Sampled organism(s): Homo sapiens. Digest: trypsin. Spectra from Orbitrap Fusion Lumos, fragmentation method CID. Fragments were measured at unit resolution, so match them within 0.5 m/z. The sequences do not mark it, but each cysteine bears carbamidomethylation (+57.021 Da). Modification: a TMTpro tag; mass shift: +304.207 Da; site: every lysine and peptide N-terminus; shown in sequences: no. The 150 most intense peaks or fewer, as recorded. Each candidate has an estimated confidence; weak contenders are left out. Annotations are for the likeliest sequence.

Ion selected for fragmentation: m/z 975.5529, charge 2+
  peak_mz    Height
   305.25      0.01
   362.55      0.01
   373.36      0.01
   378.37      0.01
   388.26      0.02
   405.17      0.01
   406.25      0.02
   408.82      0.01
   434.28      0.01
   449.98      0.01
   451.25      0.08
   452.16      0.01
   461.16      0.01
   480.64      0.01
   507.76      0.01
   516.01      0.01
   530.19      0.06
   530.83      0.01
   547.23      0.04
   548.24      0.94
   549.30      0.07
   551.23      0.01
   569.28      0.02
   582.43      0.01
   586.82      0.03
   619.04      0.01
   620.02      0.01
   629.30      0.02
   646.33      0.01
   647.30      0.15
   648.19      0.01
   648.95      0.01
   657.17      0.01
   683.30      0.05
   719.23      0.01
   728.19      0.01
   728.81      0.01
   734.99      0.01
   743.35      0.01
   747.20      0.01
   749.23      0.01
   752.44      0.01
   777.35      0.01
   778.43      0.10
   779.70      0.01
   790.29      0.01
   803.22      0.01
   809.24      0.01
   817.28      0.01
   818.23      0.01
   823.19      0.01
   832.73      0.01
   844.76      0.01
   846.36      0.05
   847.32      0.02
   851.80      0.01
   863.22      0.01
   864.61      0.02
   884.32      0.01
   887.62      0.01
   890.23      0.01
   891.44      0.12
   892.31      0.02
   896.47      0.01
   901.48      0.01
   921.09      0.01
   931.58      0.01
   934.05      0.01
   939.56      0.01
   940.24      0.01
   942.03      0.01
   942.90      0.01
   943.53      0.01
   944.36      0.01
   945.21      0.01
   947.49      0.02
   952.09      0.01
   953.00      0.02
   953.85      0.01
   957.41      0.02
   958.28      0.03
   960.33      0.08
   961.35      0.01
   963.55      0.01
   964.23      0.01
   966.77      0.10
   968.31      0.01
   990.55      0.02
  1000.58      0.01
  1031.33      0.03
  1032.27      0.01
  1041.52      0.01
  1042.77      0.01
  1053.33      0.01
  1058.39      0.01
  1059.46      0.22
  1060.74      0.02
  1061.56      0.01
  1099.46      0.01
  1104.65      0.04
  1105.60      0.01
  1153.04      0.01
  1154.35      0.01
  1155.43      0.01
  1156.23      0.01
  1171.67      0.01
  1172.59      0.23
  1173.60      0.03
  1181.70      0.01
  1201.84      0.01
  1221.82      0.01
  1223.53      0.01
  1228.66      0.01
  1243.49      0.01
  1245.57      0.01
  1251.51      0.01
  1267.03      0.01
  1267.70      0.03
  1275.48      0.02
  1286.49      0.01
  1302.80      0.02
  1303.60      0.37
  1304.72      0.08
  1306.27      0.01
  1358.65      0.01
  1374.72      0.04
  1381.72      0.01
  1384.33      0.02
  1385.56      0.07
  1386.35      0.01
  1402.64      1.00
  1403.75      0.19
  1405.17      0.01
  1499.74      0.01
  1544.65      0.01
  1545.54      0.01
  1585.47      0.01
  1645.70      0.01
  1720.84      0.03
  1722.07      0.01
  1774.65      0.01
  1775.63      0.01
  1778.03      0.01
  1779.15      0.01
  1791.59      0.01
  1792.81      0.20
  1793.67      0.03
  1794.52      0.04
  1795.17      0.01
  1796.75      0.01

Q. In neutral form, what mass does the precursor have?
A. Mass (neutral) 1949.091 Da, computed as (m/z − 1.00728) × 2.

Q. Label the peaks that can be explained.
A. [(451.25, "y1+"), (452.16, "y1+ 13C"), (548.24, "y2+"), (549.30, "y2+ 13C"), (569.28, "b2+"), (647.30, "y3+"), (648.19, "y3+ 13C"), (683.30, "b3+"), (778.43, "y4+"), (846.36, "b4+"), (847.32, "b4+ 13C"), (891.44, "y5+"), (892.31, "y5+ 13C"), (960.33, "b5+"), (961.35, "b5+ 13C"), (966.77, "prec-H2O++"), (990.55, "y6+"), (1059.46, "b6+"), (1104.65, "y7+"), (1105.60, "y7+ 13C"), (1172.59, "b7+"), (1173.60, "b7+ 13C"), (1267.70, "y8+"), (1303.60, "b8+"), (1304.72, "b8+ 13C"), (1374.72, "a9+"), (1385.56, "b9-NH3+"), (1402.64, "b9+"), (1403.75, "b9+ 13C")]

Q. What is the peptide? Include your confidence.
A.
1) TYNYNVLMVPK - 99%

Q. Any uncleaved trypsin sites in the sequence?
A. Count: 0.

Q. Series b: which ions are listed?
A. b2, b3, b4, b5, b6, b7, b8 and b9.

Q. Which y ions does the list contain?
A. y1, y2, y3, y4, y5, y6, y7 and y8.